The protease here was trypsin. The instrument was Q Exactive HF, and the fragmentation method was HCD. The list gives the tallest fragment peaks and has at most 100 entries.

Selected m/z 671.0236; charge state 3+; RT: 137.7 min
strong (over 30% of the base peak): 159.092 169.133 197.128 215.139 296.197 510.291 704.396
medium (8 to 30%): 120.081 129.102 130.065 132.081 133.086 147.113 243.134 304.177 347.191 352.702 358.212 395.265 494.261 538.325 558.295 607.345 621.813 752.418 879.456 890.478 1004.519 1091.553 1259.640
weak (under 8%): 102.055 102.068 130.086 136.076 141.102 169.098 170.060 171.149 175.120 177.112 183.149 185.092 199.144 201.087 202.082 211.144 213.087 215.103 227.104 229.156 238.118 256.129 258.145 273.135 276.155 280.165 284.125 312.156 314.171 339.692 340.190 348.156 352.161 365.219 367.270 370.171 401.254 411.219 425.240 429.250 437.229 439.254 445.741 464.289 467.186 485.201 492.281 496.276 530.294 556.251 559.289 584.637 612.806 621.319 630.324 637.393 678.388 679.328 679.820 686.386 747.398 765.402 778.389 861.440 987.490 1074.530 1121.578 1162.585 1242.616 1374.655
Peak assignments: 147.113 = y1 | 276.155 = y2 | 347.191 = y3 | 494.261 = y4 | 607.345 = y5 | 304.177 = y5++ | 704.396 = y6 | 352.702 = y6++ | 890.478 = y7 | 445.741 = y7++ | 1004.519 = y8 | 1091.553 = y9 | 1162.585 = y10 | 1259.640 = y11 | 630.324 = y11++ | 1374.655 = y12 | 243.134 = b2 | 340.190 = b3 | 439.254 = b4 | 538.325 = b5 | 637.393 = b6 | 752.418 = b7 | 1121.578 = b11 | 129.102 = y1-H2O | 130.086 = y1-NH3 | 258.145 = y2-H2O | 130.065 = y2-NH3++ | 686.386 = y6-H2O | 437.229 = y7-NH3++ | 987.490 = y8-NH3 | 1074.530 = y9-NH3 | 1242.616 = y11-NH3 | 621.319 = y11-H2O++ | 621.813 = y11-NH3++ | 679.328 = y12-NH3++ | 778.389 = y14-NH3++ | 215.139 = a2 | 141.102 = internal PA-CO | 169.098 = internal PA | 169.133 = internal PV-CO | 171.149 = internal VV-CO | 183.149 = internal PL-CO | 185.092 = internal DP-CO | 197.128 = internal PV | 199.144 = internal VV | 201.087 = internal AE | 202.082 = internal SN | 211.144 = internal PL | 213.087 = internal DP | 215.103 = internal VD | 227.104 = internal EP | 238.118 = internal PAS-H2O | 256.129 = internal PAS | 284.125 = internal DPA | 296.197 = internal PVV | 312.156 = internal VDP | 314.171 = internal VVD | 348.156 = internal FAE | 358.212 = internal PLF | 370.171 = internal PASN | 395.265 = internal PVVV | 425.240 = internal EPVV | 429.250 = internal PLFA | 510.291 = internal PVVVD | 556.251 = internal PASNW | 558.295 = internal PLFAE | 102.055 = E immonium | 120.081 = F immonium | 159.092 = W immonium
Peptide matches:
  LEPVVVDPASNWPLFAEK [secure, 99%]
Molecular formula: C95H143N21O27
Calculated mass: 2010.0462 Da
Explained intensity: 86%
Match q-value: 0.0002
Observed mass: 2010.049 Da